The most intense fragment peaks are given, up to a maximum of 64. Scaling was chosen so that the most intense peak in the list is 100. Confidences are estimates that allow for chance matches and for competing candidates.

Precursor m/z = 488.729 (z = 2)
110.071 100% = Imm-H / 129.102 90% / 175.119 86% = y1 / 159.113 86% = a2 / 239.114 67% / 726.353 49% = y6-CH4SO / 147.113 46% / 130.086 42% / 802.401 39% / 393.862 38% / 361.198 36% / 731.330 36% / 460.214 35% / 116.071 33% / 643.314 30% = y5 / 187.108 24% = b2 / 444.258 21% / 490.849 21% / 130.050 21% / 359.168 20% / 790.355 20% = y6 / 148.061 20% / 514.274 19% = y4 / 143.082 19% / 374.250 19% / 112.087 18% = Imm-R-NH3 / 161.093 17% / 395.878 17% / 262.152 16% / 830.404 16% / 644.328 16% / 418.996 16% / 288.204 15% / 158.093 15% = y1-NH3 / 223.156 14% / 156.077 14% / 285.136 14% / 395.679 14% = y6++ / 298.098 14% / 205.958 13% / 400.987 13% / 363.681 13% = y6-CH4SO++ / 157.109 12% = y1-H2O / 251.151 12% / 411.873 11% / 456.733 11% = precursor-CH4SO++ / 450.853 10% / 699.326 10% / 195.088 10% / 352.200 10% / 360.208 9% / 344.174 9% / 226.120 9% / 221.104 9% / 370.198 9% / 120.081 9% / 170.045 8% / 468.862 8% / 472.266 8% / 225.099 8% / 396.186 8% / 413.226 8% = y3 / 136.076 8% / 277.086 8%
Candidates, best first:
* SVM(ox)ETTHR (prob. 99%)
Modified residues: oxidation on M3; Theoretical neutral mass: 975.4444 Da; Cleavages seen: 5 of 7; Precursor neutral mass: 975.443 Da

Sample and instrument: The protease used was trypsin. Instrument: Orbitrap Exploris 480 (fragmentation by HCD).